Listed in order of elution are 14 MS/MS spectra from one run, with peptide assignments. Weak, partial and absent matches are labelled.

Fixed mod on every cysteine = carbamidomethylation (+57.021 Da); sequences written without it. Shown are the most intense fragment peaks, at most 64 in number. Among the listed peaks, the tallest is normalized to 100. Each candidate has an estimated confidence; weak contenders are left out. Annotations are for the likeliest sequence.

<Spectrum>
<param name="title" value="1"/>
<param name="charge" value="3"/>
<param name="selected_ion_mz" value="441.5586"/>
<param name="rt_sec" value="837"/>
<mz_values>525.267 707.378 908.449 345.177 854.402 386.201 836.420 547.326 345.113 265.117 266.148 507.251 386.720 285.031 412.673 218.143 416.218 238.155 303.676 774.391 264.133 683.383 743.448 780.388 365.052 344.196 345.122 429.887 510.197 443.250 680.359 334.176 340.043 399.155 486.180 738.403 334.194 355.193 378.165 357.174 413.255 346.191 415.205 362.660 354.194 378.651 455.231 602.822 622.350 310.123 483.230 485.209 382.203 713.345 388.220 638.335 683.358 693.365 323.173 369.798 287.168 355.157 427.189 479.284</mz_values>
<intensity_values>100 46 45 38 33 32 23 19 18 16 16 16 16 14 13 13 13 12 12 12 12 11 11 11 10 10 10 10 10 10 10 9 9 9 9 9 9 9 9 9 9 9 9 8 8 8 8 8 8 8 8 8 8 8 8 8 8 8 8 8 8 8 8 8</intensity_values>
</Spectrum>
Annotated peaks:
525.267 y4
707.378 y6 +S[Dehydrated]L
354.194 y6^2+
836.420 y7 +E
287.168 b3 +SKA
416.218 b4 +E
344.196 y3-H2O
345.177 y3-NH3
507.251 y4-H2O
780.388 b8-H2O
388.220 a4
399.155 EAES[Dehydrated] internal
Proposed peptide: SKAEAES[Dehydrated]LYQSK
Conf.: 0.35

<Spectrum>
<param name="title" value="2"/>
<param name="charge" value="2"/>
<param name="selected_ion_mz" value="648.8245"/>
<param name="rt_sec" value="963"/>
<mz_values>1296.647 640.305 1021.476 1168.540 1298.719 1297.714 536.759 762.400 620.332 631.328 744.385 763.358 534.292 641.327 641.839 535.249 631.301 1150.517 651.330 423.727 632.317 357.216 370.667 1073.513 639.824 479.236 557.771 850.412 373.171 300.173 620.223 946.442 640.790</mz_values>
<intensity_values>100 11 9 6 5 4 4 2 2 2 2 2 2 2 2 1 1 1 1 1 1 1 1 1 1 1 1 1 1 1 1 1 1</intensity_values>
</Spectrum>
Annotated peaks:
534.292 y5
762.400 y7 +LD
1021.476 y10 +GSD
1168.540 y11 +F
535.249 b5
763.358 b7 +LD
1150.517 b11
744.385 y7-H2O
946.442 y9-H2O
631.301 b6-NH3
639.824 precursor-H2O^2+
640.305 precursor-NH3^2+
373.171 GSDL internal
Proposed peptide: KFGSDLDASTQK
Conf.: 0.90
Bonds covered: 5 of 11

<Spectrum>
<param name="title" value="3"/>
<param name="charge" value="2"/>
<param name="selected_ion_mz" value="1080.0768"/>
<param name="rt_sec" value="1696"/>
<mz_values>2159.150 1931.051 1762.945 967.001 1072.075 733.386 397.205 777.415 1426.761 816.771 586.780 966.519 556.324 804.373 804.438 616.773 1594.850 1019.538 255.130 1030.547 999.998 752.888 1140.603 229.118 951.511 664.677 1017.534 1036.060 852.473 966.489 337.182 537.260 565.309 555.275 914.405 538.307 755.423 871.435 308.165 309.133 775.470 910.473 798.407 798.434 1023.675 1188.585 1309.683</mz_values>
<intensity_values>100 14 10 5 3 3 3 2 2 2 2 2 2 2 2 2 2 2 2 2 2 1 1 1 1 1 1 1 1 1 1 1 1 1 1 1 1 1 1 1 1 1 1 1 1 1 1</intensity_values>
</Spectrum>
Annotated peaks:
555.275 y6
1019.538 y11
1426.761 y16
1594.850 y18 +PA
1762.945 y20 +PA
1931.051 y22 +PA
1030.547 y23^2+ +E
229.118 b2 +VE
397.205 b4 +PA
565.309 b6 +PA
733.386 b8 +PA
804.438 b9 +A
1140.603 b13
951.511 b21^2+
537.260 y6-H2O
308.165 b3-H2O
2159.150 precursor
Proposed peptide: VEPAPAPAAPAPAPAPAKAPEPAA
Conf.: 0.90
Bonds covered: 9 of 23

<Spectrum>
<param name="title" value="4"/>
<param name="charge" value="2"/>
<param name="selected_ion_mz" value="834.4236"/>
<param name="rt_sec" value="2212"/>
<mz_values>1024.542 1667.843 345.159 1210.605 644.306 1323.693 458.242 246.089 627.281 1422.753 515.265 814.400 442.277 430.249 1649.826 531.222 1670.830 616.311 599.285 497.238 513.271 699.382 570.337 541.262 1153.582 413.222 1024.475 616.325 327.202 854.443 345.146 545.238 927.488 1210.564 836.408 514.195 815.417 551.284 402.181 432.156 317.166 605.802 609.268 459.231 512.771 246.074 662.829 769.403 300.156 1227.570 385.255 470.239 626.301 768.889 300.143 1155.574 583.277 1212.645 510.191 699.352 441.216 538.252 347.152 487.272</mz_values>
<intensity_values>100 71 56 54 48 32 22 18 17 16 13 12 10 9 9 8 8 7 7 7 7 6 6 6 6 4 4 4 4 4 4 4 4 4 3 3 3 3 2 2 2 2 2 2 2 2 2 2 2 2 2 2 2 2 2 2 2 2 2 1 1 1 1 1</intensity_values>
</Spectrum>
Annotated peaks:
385.255 y3 +PIR
442.277 y4 +G
570.337 y5 +Q
699.382 y6 +E
814.400 y7 +D
927.488 y8 +I
1024.542 y9 +P
512.771 y9^2+
1153.582 y10 +E
1210.605 y11 +G
605.802 y11^2+
1323.693 y12 +I
1422.753 y13 +V
246.089 b2 +MN
345.159 b3 +V
458.242 b4 +I
515.265 b5 +G
644.306 b6 +E
854.443 b8 +PI
441.216 b4-NH3
626.301 b6-H2O
627.281 b6-NH3
317.166 a3
430.249 a4
487.272 a5
616.311 a6
1667.843 precursor
300.156 IGE internal
327.202 NVI internal
Proposed peptide: MNVIGEPIDEQGPIR
Conf.: 0.99
Bonds covered: 11 of 14

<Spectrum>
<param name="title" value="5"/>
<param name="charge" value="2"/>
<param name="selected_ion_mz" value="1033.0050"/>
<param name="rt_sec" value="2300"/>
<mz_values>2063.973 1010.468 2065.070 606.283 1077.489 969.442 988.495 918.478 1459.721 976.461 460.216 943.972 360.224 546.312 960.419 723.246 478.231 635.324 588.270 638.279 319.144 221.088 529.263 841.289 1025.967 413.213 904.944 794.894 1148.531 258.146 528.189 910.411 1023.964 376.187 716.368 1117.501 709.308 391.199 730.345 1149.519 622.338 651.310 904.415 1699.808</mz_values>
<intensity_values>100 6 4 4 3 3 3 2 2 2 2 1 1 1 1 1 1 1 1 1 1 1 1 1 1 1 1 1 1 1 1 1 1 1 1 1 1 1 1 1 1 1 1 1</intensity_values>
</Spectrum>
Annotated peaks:
716.368 y6
976.461 y8 +EM
1077.489 y9 +T
1148.531 y10 +A
1459.721 y13 +PTL
258.146 b3 +SAV
478.231 b5 +GY
606.283 b6 +Q
988.495 b10
460.216 b5-H2O
588.270 b6-H2O
Proposed peptide: SAVGYQPTLATEMGNLQER
Conf.: 0.90
Bonds covered: 7 of 18

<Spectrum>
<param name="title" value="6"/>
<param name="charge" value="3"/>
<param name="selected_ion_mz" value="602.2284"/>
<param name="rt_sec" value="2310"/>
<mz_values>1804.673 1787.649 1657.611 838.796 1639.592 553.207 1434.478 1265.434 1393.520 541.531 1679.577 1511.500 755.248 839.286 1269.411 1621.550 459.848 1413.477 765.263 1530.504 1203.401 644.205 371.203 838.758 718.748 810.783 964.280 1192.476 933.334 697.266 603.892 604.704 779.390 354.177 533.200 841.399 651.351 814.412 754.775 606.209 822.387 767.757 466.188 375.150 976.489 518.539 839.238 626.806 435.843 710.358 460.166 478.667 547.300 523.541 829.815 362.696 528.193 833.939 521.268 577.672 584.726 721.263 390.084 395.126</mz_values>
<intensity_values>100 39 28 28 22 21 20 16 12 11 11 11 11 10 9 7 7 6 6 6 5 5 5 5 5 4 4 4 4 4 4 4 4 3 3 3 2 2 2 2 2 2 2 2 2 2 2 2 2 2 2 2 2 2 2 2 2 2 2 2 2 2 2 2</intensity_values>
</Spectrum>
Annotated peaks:
964.280 y9
1434.478 y15
371.203 b5
710.358 b10
841.399 b11 +M
1393.520 b17
697.266 b17^2+
1639.592 b19 +MD
354.177 b5-NH3
1804.673 precursor
Proposed peptide: KGGGAPAGGGMPGGMGDMDF, carrying a calcium ion in place of two protons (+37.947 Da) at an undetermined site
Conf.: 0.40

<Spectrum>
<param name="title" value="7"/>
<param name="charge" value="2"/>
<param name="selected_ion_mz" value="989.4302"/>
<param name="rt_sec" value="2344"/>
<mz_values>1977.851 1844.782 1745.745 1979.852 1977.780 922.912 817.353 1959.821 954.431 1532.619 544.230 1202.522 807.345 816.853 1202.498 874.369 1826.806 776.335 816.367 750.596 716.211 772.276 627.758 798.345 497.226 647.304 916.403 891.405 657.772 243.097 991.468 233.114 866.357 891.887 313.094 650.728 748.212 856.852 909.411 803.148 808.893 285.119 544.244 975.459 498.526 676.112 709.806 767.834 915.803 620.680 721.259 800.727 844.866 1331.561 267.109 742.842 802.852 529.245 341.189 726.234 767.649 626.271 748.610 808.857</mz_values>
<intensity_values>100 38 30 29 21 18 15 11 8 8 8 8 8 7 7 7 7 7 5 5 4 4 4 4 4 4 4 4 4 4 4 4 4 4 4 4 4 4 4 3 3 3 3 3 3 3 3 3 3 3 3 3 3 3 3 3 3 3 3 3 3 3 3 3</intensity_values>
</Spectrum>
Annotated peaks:
233.114 y2 +VD
647.304 y6
776.335 y7 +E
1202.522 b10
1331.561 b11 +E
709.806 b12^2+ +S
1532.619 b13 +N
816.367 b14^2+ +V
1745.745 b15 +N
1844.782 b16 +V
922.912 b16^2+
916.403 y16-NH3^2+
657.772 b11-NH3^2+
807.345 b14-H2O^2+
1826.806 b16-H2O
1977.851 precursor
529.245 DLYH internal
Proposed peptide: EGNDLYHEMIESNVNVD
Conf.: 0.50

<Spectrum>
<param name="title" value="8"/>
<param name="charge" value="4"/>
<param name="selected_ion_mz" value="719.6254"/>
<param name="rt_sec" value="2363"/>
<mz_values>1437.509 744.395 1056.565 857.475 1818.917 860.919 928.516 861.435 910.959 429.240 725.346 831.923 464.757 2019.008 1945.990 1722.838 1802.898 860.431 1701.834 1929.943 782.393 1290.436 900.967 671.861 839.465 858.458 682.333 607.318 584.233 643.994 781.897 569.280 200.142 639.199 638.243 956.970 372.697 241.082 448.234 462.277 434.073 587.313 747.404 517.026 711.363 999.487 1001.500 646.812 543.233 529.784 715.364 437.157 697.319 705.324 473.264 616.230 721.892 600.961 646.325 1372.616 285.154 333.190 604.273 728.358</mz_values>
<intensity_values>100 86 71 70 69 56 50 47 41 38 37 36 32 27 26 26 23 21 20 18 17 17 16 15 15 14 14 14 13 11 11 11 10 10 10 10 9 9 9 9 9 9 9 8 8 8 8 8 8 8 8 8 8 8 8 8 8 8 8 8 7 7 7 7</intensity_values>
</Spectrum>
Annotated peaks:
462.277 y4
747.404 y7 +VGE
646.325 y12^2+
725.346 y14^2+ +SA
781.897 y15^2+ +I
860.919 y17^2+ +GT
607.318 y18^3+ +V
2019.008 y20 +AQ
711.363 y21^3+ +I
744.395 b7
372.697 b7^2+
857.475 b8 +I
429.240 b8^2+
928.516 b9 +A
464.757 b9^2+
1056.565 b10 +Q
1802.898 y18-NH3
1929.943 y19-H2O
1001.500 y20-NH3^2+
839.465 b8-H2O
715.364 precursor-NH3^4+
285.154 QVG internal
782.393 y15^2+ 13C
Proposed peptide: KVTTNAEIAQVGTISAN[Deamidated]GDKEVGEMIAK
Conf.: 0.65
Competing matches: KVTTNAEIAQVGTISANGDKEVGEMIAK at M+1 (prob. 0.20)

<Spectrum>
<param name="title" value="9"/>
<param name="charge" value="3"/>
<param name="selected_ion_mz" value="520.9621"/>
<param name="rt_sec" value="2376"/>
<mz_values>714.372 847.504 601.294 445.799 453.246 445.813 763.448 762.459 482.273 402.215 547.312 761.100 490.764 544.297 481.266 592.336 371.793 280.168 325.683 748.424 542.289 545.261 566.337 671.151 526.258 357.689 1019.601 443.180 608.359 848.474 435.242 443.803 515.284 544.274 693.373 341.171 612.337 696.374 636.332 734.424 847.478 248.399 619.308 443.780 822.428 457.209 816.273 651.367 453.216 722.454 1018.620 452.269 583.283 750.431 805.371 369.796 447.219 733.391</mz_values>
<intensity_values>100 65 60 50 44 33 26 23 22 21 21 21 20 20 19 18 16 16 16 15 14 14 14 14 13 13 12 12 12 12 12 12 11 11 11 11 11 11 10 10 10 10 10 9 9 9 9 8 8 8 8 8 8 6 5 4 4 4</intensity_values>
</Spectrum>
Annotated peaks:
447.219 y5
544.274 y6 +P
601.294 y7 +G
714.372 y8 +I
357.689 y8^2+
592.336 b6
748.424 b8 +VG
847.504 b9 +V
515.284 precursor-NH3^3+
Proposed peptide: LPPNGIVGVIGPN[Deamidated]GAGK
Conf.: 0.60

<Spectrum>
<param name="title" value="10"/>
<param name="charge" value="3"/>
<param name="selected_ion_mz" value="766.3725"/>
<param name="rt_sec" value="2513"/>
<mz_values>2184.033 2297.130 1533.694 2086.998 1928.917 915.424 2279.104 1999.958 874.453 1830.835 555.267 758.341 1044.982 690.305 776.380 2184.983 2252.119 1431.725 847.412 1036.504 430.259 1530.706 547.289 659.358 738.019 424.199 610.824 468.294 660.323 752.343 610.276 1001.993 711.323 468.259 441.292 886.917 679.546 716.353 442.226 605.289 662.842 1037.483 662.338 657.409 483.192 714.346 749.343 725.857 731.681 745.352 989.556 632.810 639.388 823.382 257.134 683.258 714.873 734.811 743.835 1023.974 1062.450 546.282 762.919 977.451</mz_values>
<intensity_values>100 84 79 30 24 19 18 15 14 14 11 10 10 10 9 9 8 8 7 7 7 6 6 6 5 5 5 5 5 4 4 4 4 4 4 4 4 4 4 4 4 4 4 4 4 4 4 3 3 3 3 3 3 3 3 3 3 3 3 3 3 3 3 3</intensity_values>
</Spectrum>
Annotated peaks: no ion series assigned
Proposed peptide: unassigned

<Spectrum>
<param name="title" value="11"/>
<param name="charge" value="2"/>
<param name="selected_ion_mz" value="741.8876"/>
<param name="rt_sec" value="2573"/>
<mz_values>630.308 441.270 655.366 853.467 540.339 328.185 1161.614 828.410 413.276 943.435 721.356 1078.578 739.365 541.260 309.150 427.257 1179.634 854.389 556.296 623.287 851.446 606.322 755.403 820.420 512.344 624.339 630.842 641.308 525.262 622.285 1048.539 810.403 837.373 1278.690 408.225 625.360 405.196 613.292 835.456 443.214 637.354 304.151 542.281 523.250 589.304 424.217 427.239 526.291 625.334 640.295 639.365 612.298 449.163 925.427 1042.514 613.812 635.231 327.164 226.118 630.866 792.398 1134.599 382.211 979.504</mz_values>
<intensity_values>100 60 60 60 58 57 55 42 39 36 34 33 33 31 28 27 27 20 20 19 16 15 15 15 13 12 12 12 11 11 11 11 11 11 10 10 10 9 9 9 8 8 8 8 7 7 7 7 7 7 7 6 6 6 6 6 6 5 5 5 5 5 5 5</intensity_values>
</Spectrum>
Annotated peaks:
304.151 y3 +VDA
405.196 y4 +T
630.308 y6 +PQ
828.410 y8 +PT
943.435 y9 +D
1042.514 y10 +V
328.185 b3 +VLD
441.270 b4 +I
540.339 b5 +V
655.366 b6 +D
853.467 b8 +PT
1078.578 b10 +PQ
1179.634 b11 +T
1278.690 b12 +V
612.298 y6-H2O
810.403 y8-H2O
925.427 y9-H2O
637.354 b6-H2O
835.456 b8-H2O
1161.614 b11-H2O
413.276 a4
512.344 a5
226.118 PQ internal
327.164 TPQ internal
424.217 PTPQ internal
443.214 DIVD internal
525.262 PTPQT internal
541.260 PQTVD internal
624.339 PTPQTV internal
Proposed peptide: VLDIVDPTPQTVDA
Conf.: 0.99
Bonds covered: 8 of 13

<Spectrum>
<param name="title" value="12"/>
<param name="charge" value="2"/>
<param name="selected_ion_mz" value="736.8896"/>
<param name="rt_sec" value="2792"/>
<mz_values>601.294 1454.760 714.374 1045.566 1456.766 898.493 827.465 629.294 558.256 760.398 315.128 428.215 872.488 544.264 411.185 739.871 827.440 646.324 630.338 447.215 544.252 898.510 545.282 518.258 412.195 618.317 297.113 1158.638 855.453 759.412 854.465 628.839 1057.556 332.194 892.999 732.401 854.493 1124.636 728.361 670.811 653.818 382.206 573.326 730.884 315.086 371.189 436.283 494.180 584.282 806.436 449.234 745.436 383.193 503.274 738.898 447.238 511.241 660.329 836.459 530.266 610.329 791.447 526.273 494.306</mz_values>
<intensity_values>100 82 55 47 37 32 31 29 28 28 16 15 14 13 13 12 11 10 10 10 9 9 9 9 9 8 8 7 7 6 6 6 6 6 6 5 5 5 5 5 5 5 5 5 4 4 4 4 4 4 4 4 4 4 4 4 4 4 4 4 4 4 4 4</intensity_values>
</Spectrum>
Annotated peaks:
332.194 y4
447.215 y5 +N[Deamidated]
544.264 y6 +P
601.294 y7 +G
714.374 y8 +L
827.465 y9 +L
898.493 y10 +A
1045.566 y11 +F
1158.638 y12 +I
315.128 b3 +QGE
428.215 b4 +I
646.324 b6 +FA
759.412 b7 +L
872.488 b8 +L
411.185 b4-NH3
558.256 b5-NH3
629.294 b6-NH3
854.465 b8-H2O
855.453 b8-NH3
383.193 LGPN[Deamidated] internal
Proposed peptide: QGEIFALLGPN[Deamidated]GAGK
Conf.: 0.98
Bonds covered: 9 of 14

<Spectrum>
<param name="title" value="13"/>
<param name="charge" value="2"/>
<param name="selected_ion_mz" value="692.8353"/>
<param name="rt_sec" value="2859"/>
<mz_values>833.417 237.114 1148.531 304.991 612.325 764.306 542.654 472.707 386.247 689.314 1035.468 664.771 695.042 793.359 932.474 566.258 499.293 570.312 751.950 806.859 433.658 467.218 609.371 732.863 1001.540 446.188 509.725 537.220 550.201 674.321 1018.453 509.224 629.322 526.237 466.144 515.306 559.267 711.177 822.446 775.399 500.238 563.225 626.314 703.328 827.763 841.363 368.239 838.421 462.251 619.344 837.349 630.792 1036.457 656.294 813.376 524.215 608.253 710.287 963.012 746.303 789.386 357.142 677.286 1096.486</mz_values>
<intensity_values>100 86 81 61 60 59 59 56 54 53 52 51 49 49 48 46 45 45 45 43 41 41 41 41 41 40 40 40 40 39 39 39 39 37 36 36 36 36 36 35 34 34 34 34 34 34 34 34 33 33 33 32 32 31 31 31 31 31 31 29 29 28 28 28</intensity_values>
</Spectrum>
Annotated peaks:
822.446 y8
563.225 b6
677.286 b7 +N
764.306 b8 +S
1035.468 b11 +IAS
1148.531 b12 +I
357.142 b4-H2O
746.303 b8-H2O
Proposed peptide: GESTSTNSIASIFA
Conf.: 0.75

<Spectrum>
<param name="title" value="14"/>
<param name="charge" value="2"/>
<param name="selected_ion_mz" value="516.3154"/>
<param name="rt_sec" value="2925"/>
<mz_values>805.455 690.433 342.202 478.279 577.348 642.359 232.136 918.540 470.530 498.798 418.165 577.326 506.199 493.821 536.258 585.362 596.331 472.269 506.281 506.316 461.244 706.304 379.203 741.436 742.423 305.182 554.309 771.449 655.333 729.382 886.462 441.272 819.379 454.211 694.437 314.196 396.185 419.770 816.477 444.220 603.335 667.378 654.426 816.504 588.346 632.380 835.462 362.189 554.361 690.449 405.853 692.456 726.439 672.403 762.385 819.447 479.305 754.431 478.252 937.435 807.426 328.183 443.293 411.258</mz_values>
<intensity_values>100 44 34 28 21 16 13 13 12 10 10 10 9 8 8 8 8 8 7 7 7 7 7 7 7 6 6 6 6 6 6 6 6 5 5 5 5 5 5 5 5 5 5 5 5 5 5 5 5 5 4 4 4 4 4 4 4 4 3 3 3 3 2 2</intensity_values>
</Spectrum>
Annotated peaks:
379.203 y3 +FGR
478.279 y4 +V
577.348 y5 +V
690.433 y6 +L
805.455 y7 +D
918.540 y8 +I
342.202 b3 +LID
554.361 b5 +LV
362.189 y3-NH3
461.244 y4-NH3
441.272 IDLV internal
Proposed peptide: LIDLVVFGR
Conf.: 0.99
Bonds covered: 6 of 8

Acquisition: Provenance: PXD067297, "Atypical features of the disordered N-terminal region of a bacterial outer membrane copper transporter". Sampled organism(s): Caulobacter vibrioides NA1000. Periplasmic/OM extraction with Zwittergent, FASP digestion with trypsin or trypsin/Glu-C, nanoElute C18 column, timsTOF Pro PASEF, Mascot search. Sample details: strain: NA1000; medium: PYE. Peptides were produced with trypsin as the protease. MS/MS acquired on timsTOF Pro.